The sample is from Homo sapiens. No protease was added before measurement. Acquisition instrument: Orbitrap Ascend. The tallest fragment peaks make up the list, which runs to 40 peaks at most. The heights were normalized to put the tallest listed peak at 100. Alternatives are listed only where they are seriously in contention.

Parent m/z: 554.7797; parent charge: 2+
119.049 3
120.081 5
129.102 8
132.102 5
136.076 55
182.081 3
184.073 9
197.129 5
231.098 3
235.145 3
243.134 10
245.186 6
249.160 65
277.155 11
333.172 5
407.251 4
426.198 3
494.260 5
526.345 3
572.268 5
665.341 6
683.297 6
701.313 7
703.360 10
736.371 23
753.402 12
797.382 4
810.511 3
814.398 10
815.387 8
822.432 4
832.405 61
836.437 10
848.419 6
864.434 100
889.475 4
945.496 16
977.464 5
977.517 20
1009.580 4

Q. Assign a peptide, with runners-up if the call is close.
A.
1. YLEDKAQEL (confident)

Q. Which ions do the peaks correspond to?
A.
ion	m/z
y1+	132.102
Y immonium	136.076
y2-H2O+	243.134
a2+	249.160
b2+	277.155
y6+	703.360
y7-H2O+	814.398
y7-NH3+	815.387
y7+	832.405
b7+	848.419
y8+	945.496
b8+	977.464

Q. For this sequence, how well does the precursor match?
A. We calculate m/z 554.7797, so the error is 0.0 ppm.

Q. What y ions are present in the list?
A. y1, y6, y7 and y8.